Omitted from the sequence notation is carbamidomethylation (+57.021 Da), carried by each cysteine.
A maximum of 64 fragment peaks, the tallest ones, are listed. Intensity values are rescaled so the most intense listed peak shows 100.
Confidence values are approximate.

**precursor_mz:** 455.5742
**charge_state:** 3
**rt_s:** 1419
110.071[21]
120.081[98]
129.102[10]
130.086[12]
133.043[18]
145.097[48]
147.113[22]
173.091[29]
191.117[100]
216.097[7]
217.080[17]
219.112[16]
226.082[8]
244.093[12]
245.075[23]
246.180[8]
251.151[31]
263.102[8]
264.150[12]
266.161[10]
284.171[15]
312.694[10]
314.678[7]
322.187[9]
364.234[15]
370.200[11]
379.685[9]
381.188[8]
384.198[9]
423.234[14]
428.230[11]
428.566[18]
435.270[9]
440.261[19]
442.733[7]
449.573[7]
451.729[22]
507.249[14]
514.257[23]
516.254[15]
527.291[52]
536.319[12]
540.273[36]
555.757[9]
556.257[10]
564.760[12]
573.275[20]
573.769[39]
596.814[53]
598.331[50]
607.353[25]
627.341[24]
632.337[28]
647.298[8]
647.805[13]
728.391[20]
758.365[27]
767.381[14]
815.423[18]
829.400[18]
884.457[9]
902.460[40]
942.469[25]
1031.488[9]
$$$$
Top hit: TALHLACASGHVK
Posterior probability: 0.99
Elemental formula: C58H97N19O17S | Calculated mass: 1363.7031 Da | Precursor mass error: -1.7 ppm | Backbone bonds with an ion: 11 of 12 | Neutral mass: 1363.701 Da
Peak identities: 110.071 [imm H], 129.102 [y1-H2O], 130.086 [y1-NH3], 133.043 [imm C(cam)], 145.097 [a2], 147.113 [y1], 173.091 [b2], 216.097 [internal-ASG], 246.180 [y2], 251.151 [internal-LH], 264.150 [y5²⁺], 322.187 [internal-ALH], 364.234 [internal-LHL], 379.685 [y7²⁺], 381.188 [internal-SGHV], 384.198 [b7²⁺], 423.234 [b4], 435.270 [internal-ALHL], 440.261 [y4], 449.573 [parent-H2O³⁺], 527.291 [y5], 536.319 [b5], 540.273 [y10²⁺], 596.814 [y11²⁺], 598.331 [y6], 607.353 [b6], 632.337 [y12²⁺], 758.365 [y7], 767.381 [b7], 829.400 [y8], 942.469 [y9]

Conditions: Conditions of this sample: run type: standard. Fragmentation was done with HCD. The sample consists of synthetic peptides.